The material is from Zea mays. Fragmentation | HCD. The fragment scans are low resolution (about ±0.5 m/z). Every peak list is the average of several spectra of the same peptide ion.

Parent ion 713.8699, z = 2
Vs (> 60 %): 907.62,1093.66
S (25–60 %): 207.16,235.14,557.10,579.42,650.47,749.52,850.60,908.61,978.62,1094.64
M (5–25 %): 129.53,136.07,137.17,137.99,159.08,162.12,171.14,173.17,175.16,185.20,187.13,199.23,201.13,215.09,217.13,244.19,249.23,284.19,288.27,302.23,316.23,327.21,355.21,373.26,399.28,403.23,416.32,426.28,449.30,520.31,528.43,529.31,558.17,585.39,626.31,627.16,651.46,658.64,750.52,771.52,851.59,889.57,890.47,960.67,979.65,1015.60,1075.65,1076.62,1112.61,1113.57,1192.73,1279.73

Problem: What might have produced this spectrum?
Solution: FSVDAGTVAYQLR (99%)

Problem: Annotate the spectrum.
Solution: 175.16 y(1) +R, 288.27 y(2) +L, 416.32 y(3) +Q, 579.42 y(4) +Y, 650.47 y(5) +A, 749.52 y(6) +V, 850.60 y(7) +T, 907.62 y(8) +G, 978.62 y(9) +A, 1093.66 y(10) +D, 1192.73 y(11) +V, 1279.73 y(12) +S, 235.14 b(2) +FS, 449.30 b(4) +VD, 520.31 b(5) +A, 399.28 y(3)-NH3, 889.57 y(8)-H2O, 960.67 y(9)-H2O, 1075.65 y(10)-H2O, 217.13 b(2)-H2O, 316.23 b(3)-H2O, 207.16 a(2), 136.07 imm(Y), 651.46 y(5) isotope, 750.52 y(6) isotope, 851.59 y(7) isotope, 908.61 y(8) isotope, 979.65 y(9) isotope, 1094.64 y(10) isotope

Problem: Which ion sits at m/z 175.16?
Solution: The ion y(1) accounts for m/z 175.16: the last residue (R), charge 1+.

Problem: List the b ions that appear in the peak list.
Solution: b2, b4 and b5.

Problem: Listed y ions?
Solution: y1, y2, y3, y4, y5, y6, y7, y8, y9, y10, y11 and y12.